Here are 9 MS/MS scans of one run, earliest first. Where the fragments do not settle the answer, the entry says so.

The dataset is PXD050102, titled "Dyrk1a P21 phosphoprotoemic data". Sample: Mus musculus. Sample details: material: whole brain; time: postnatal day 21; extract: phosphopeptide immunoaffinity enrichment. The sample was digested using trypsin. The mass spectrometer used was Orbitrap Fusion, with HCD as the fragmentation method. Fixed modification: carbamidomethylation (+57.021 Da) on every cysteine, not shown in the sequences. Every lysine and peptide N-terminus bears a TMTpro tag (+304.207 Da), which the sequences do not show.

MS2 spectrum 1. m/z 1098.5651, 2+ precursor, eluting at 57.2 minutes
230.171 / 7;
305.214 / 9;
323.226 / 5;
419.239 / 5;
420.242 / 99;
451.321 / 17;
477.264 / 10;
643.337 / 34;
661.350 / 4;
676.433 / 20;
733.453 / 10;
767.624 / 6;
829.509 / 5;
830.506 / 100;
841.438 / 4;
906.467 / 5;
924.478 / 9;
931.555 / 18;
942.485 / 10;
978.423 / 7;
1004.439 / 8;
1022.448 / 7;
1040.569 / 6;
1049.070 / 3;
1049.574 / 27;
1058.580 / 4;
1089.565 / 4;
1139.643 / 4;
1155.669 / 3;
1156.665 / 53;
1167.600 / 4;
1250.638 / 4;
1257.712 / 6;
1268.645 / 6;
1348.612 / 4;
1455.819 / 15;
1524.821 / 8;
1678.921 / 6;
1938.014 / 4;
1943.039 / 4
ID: N[Deamidated]GPS[Phospho]PTTPQTPGPQK
Certainty: 90%
Calculated monoisotopic mass: 2195.1121 Da; Precursor error: +1.6 ppm; Taxon: Mus musculus; Neutral mass: 2195.116 Da; Order not fixed by the main ion series: P3-S4, P5-T6, P8-Q9, P13-Q14
Labelled peaks:
ion	m/z
y5	830.506
b1	420.242
y8	1156.665
b4-H3PO4	643.337
precursor-H3PO4^2+	1049.574
y3	676.433
y6	931.555
y1	451.321
y11	1455.819
b7-H3PO4	942.485
b2	477.264
y4	733.453
cleaved tag	305.214
b7-H2O	1022.448
y9	1257.712
y14-H3PO4	1678.921
b10-H3PO4	1268.645
precursor-H2O^2+	1089.565
y8-NH3	1139.643
b6-H3PO4	841.438
b9-H3PO4	1167.600
b10-H2O	1348.612

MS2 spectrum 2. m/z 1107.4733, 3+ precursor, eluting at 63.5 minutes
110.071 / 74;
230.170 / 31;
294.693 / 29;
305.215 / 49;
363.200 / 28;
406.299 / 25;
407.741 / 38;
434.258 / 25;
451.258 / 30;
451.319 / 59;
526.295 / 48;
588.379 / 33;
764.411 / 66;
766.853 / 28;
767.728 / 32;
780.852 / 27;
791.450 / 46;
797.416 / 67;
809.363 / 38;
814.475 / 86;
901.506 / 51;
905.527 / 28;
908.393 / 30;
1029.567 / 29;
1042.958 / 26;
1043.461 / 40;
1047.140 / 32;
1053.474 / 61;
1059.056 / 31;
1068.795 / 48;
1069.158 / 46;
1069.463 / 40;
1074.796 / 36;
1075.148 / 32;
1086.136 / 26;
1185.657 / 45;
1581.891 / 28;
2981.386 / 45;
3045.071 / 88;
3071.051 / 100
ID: M[Oxidation]GGAIT[Phospho]AASCNHSSSMEEGEDSTFVTSR as its M+1 isotope
Certainty: 50%
Neutral mass: 3319.398 Da (M+1 peak)
Labelled peaks:
ion	m/z
H immonium	110.071
y7	797.416
cleaved tag	305.215
y3	363.200
b13-H3PO4^2+	780.852

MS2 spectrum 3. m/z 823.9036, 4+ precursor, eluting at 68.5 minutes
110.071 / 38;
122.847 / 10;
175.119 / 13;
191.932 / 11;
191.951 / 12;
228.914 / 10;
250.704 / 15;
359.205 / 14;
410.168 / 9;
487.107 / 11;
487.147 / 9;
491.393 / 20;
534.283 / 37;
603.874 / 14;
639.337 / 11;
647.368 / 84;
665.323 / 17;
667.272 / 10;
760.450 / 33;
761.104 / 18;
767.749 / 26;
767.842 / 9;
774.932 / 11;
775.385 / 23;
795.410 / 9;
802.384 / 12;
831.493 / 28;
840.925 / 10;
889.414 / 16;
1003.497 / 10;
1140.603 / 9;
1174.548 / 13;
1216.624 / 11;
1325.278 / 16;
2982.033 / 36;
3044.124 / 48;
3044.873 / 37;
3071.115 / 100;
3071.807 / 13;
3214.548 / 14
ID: DNIIATS[Phospho]PVDSNHQQATLLSHTSSSQR as its M+1 isotope
Certainty: 65%
Other contenders: DNIIATS[Phospho]PVDSN[Deamidated]HQQATLLSHTSSSQR (prob. 15%); DNIIAT[Phospho]SPVDSNHQQATLLSHTSSSQR as its M+1 isotope (prob. 5%)
Taxon: Mus musculus; Neutral mass: 3291.585 Da (M+1 peak)
Labelled peaks (best match):
ion	m/z
b3	647.368
H immonium	110.071
b2	534.283
b4	760.450
b5	831.493
y6	665.323
y8	889.414
y1	175.119
y7	802.384
y11	1216.624
y15^2+	840.925

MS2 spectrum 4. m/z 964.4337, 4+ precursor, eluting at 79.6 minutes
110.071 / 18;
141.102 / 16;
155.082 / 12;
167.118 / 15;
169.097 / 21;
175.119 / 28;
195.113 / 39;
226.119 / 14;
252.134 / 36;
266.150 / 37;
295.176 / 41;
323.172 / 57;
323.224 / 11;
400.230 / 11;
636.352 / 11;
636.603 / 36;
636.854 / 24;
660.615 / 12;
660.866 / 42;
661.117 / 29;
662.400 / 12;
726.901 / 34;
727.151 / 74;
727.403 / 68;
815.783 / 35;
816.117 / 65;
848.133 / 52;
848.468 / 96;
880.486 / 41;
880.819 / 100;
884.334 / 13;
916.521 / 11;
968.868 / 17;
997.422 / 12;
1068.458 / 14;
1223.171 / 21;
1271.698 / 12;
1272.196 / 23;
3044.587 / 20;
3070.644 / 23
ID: none found
Neutral mass: 3853.706 Da

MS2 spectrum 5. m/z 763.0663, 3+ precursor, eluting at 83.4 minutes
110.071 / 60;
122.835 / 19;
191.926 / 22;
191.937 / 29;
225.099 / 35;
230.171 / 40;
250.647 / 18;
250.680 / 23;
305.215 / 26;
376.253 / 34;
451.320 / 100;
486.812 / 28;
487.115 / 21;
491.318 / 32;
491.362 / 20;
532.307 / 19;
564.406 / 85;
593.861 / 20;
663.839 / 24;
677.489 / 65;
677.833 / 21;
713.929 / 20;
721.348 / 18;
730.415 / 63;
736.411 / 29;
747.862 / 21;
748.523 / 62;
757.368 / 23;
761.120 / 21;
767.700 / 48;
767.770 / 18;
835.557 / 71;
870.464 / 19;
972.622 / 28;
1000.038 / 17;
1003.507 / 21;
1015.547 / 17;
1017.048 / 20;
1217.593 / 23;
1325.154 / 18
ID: AS[Phospho]SLNEN[Deamidated]VDHSALLK
Certainty: 75%
Other contenders: AS[Phospho]SLN[Deamidated]ENVDHSALLK (prob. 10%)
Taxon: Mus musculus; Neutral mass: 2286.177 Da
Labelled peaks (best match):
ion	m/z
y1	451.320
y2	564.406
y5	835.557
y3	677.489
y4	748.523
H immonium	110.071
int HS	225.099
b1	376.253
y6	972.622
y6^2+	486.812
cleaved tag	305.215
b9-H3PO4	1217.593
b10-H3PO4^2+	677.833
b7-H3PO4	1003.507
y8^2+	593.861
b3-H3PO4	532.307
b11-H3PO4^2+	721.348

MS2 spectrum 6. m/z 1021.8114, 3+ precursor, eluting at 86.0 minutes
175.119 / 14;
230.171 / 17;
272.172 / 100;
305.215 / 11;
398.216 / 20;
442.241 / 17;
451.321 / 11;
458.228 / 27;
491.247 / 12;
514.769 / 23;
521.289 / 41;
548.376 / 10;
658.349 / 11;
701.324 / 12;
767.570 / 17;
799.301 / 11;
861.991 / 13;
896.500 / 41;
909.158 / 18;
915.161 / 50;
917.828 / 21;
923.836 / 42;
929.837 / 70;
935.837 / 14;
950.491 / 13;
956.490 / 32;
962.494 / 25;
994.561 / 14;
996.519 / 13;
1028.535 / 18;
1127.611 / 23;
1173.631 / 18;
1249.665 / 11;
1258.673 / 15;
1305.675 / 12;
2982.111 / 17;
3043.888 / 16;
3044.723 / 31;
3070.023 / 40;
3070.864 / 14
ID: TDHGAEIVYKS[Phospho]PVVS[Phospho]GDTS[Phospho]PR
Certainty: 50%
Other contenders: TDHGAEIVY[Phospho]KS[Phospho]PVVSGDTS[Phospho]PR (prob. 45%)
Same sequence; the site is what is uncertain.
Taxon: Mus musculus; Neutral mass: 3062.412 Da
Labelled peaks (best match):
ion	m/z
y2	272.172
b2	521.289
b11-H3PO4^2+	896.500
b6^2+	458.228
b8	1127.611
b7^2+	514.769
b7	1028.535
y4-H3PO4	442.241
b13-H3PO4^2+	994.561
y1	175.119
b10^2+	861.991
b3	658.349
cleaved tag	305.215

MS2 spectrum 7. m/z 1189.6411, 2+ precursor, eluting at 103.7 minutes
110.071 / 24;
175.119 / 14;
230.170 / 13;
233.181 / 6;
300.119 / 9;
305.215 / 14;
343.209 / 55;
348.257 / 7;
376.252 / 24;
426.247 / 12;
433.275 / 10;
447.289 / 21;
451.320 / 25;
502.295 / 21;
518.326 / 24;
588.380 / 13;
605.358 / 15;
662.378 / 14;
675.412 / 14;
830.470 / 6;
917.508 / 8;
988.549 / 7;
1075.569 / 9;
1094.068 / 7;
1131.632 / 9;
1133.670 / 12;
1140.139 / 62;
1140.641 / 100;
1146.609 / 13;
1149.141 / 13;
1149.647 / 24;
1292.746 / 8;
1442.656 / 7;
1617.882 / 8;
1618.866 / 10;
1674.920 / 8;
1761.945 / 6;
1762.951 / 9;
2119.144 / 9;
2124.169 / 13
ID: AAASGPASASAPAAEILLT[Phospho]PAR as its M+1 isotope
Certainty: 99%
Calculated monoisotopic mass: 2376.2375 Da; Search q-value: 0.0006; Taxon: Mus musculus; Neutral mass: 2377.268 Da (M+1 peak); Order not fixed by the main ion series: P6-A7, A9-S10, P12-T19, P20-A21
Labelled peaks:
ion	m/z
precursor-H3PO4^2+ isotope	1140.641
precursor-H3PO4^2+	1140.139
y3	343.209
b3	518.326
b1	376.252
b2	447.289
b4	605.358
cleaved tag	305.215
b5	662.378
y1	175.119
b11	1146.609
y11-H3PO4	1133.670
y4-H3PO4	426.247
b10	1075.569
y19-H3PO4 isotope	1762.951
b8	917.508
y18-H3PO4	1674.920
a1	348.257
y19-H3PO4	1761.945
b7	830.470

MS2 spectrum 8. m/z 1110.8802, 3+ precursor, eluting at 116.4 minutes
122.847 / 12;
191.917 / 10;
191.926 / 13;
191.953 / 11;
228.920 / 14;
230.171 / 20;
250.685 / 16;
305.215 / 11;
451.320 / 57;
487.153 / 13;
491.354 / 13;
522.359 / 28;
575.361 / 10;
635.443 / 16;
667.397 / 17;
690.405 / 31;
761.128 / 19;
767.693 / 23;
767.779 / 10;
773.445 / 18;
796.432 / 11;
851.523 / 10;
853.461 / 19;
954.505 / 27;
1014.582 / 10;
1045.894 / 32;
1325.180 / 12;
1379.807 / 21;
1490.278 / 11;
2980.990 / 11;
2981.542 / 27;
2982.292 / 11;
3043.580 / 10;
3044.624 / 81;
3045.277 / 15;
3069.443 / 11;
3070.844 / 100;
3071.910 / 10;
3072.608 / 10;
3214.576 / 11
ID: ETKLS[Phospho]TEPS[Phospho]PEFSNYSEIAK as its M+1 isotope
Certainty: 30%
Other contenders: ETKLS[Phospho]TEPS[Phospho]PEFSN[Deamidated]YSEIAK (prob. 20%); ET[Phospho]KLSTEPS[Phospho]PEFSNYSEIAK as its M+1 isotope (prob. 20%); ETKLS[Phospho]TEPSPEFS[Phospho]NYSEIAK as its M+1 isotope (prob. 10%)
Neutral mass: 3329.619 Da (M+1 peak)
Labelled peaks (best match):
ion	m/z
y1	451.320
b7-H3PO4^2+	690.405
y2	522.359
b7-H3PO4	1379.807
y3	635.443
cleaved tag	305.215
y6	1014.582
b5-H3PO4^2+	575.361
y5	851.523

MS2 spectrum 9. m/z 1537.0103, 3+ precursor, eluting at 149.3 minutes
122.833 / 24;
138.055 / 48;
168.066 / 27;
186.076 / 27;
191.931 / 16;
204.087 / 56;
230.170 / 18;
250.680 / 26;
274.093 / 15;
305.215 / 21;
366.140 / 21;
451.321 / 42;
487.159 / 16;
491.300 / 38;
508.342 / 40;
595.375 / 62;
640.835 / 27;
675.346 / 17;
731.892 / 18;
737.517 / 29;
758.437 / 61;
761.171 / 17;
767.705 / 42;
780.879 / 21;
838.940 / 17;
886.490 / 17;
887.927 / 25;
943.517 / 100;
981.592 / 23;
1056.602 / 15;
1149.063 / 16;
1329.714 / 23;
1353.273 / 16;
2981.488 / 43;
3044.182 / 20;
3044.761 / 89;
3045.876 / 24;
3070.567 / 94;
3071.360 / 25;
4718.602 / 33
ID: KEDS[Phospho]DDS[Phospho]LVDYGEGVNGQFNEDGS[Phospho]FIGQYSGK
Certainty: 90%
Calculated monoisotopic mass: 4608.0118 Da; Precursor error: -0.6 ppm; Taxon: Mus musculus; Neutral mass: 4608.009 Da; Order not fixed by the main ion series: E2-D3, S4-F25
Labelled peaks:
ion	m/z
y6	943.517
y3	595.375
y4	758.437
y1	451.321
y2	508.342
b3^2+	491.300
b1	737.517
b6-H3PO4^2+	640.835
b10-H3PO4^2+	887.927
b3	981.592
y10-H3PO4	1329.714
b8-H3PO4^2+	780.879
cleaved tag	305.215
y5	886.490
y7	1056.602